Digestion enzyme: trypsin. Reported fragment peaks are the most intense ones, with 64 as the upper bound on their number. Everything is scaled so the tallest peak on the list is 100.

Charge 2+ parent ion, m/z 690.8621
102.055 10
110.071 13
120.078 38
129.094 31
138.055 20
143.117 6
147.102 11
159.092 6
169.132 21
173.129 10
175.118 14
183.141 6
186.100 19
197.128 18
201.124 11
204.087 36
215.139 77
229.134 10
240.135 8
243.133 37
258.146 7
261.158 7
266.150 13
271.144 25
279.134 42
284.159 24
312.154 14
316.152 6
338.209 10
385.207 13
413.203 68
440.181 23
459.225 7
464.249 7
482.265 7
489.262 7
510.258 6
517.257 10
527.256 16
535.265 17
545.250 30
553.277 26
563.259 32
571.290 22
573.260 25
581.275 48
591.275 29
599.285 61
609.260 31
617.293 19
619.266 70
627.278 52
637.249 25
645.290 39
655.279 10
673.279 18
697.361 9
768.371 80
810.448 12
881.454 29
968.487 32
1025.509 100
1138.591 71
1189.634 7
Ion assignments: a1 at 102.055, imm(F) at 120.078, y1 at 175.118, a2 at 215.139, internal LGS-H2O at 240.135, b2 at 243.133, internal LGS at 258.146, b3-H2O at 338.209, b5-H2O at 482.265, y6 at 768.371, y7 at 881.454, y8 at 968.487, y9 at 1025.509, y10 at 1138.591
Candidates, best first:
#1 EILGSIFSMVER (confident)
Monoisotopic mass: 1379.7119 Da; Error: -1.6 ppm; Cleavages seen: 6 of 11; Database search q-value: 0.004; Observed mass: 1379.710 Da